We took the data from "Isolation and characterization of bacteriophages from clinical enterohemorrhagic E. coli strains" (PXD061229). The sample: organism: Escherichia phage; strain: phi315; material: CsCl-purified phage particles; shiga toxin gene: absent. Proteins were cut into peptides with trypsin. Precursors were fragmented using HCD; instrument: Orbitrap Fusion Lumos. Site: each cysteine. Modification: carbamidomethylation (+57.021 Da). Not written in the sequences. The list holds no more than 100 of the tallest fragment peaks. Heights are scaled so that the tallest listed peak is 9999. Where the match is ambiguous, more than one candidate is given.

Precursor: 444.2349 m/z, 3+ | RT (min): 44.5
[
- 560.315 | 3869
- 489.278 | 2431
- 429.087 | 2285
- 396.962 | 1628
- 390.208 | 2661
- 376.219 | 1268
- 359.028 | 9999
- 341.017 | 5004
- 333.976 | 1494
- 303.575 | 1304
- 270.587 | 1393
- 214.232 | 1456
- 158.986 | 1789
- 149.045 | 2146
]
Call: NNLMQAVAVASGR
Confidence: 90%
Chemical formula: C54H95N19O18S
Monoisotopic mass: 1329.6823 Da
Bond coverage: 3 of 12
Peak annotations: y(6) = 560.315; y(4) = 390.208; y(5) = 489.278